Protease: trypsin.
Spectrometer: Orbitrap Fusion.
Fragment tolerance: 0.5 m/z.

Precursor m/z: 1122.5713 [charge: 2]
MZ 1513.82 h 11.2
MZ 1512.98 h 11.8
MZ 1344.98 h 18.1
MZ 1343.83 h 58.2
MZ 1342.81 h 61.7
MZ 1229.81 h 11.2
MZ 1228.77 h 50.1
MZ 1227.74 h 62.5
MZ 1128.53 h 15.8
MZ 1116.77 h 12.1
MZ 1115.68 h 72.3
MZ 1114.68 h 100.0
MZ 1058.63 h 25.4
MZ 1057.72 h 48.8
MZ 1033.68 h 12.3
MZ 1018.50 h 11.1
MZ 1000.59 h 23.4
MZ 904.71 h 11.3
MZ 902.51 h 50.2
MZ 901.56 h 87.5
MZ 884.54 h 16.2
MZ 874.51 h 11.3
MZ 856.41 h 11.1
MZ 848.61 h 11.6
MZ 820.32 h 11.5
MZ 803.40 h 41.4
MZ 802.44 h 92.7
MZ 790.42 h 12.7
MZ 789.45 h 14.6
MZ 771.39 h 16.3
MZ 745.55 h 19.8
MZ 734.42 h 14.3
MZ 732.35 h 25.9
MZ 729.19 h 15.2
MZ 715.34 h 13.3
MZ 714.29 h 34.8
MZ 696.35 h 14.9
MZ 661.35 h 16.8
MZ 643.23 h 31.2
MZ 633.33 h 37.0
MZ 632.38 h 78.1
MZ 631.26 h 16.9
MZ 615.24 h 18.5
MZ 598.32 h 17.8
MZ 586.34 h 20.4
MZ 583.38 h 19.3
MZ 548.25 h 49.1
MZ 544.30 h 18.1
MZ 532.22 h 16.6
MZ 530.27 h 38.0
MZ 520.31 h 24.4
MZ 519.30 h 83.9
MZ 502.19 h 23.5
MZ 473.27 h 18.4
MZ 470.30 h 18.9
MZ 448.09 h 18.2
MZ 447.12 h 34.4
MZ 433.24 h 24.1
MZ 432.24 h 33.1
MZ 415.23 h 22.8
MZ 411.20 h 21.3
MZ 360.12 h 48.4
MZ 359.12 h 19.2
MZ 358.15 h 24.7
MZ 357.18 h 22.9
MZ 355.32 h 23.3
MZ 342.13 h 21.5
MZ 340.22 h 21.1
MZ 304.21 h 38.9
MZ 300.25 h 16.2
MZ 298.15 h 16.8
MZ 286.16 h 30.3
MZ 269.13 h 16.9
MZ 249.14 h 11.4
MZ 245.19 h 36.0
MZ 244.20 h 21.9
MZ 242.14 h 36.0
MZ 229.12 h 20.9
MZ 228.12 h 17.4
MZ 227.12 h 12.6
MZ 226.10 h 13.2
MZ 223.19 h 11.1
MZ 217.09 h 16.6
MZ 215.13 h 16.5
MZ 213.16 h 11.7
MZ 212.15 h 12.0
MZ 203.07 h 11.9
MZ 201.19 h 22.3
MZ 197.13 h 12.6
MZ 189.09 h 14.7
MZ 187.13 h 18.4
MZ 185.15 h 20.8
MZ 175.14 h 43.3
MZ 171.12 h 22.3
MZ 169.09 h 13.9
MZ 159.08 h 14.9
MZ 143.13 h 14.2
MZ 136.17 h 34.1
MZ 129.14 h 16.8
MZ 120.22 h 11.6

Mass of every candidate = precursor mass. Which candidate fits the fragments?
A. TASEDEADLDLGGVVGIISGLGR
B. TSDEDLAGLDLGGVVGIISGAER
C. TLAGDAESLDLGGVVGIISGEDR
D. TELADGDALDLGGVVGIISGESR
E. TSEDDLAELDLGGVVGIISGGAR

Best fit: B
b and y ions matched in the spectrum: 4 for A, 21 for B, 5 for C, 6 for D and 10 for E.

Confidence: very high, 99%
Interpreted peaks: 1114.68 = y12 | 802.44 = y8 | 901.56 = y9 | 519.30 = y5 | 632.38 = y6 | 1115.68 = y12 isotope | 1227.74 = y13 | 1342.81 = y14 | 1343.83 = y14 isotope | 1228.77 = y13 isotope | 548.25 = b5 | 1057.72 = y11 | 175.14 = y1 | 803.40 = y8 isotope | 304.21 = y2 or b3 | 530.27 = b5-H2O | 633.33 = y6 isotope | 714.29 = b7-H2O | 432.24 = y4 | 643.23 = b6-H2O | 286.16 = b3-H2O | 732.35 = b7 | 1058.63 = y11 isotope | 520.31 = y5 isotope | 433.24 = b4 | 1000.59 = y10 | 415.23 = b4-H2O or y4-NH3 | 171.12 = b2-H2O | 745.55 = y7 | 661.35 = b6 | 771.39 = b8-H2O | 884.54 = y9-NH3 or b9-H2O | 189.09 = b2 | 789.45 = b8 | 715.34 = b7-H2O isotope | 1512.98 = y16 | 874.51 = a9 | 1513.82 = y16 isotope